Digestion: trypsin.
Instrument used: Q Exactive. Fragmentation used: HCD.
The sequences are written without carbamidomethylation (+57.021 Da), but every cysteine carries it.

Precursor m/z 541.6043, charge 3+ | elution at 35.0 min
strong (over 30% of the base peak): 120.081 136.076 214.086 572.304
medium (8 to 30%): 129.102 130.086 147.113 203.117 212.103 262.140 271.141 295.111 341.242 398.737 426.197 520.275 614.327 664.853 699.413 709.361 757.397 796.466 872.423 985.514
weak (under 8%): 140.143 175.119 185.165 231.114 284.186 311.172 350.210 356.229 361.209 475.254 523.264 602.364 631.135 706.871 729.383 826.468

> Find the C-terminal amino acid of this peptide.
Residue: lysine (K).

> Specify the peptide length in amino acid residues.
It contains 12 residues.

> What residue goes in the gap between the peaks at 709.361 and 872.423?
Taking the difference yields 163.062, in agreement with tyrosine (Y), residue mass 163.063.

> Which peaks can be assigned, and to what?
- 147.113: y1
- 262.140: y2
- 361.209: y3
- 475.254: y4
- 572.304: y5
- 709.361: y6
- 872.423: y7
- 985.514: y8
- 614.327: y9++
- 664.853: y10++
- 295.111: b2
- 129.102: y1-H2O
- 130.086: y1-NH3
- 231.114: b2-CH4SO
- 520.275: parent-CH4SO+++
- 212.103: PN internal
- 311.172: PNV internal
- 356.229: K[+114.0429]I internal
- 426.197: PNVD internal
- 120.081: imm. F
- 136.076: imm. Y

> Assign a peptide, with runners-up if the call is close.
FM[+15.9949]TK[+114.0429]IYHPNVDK - confident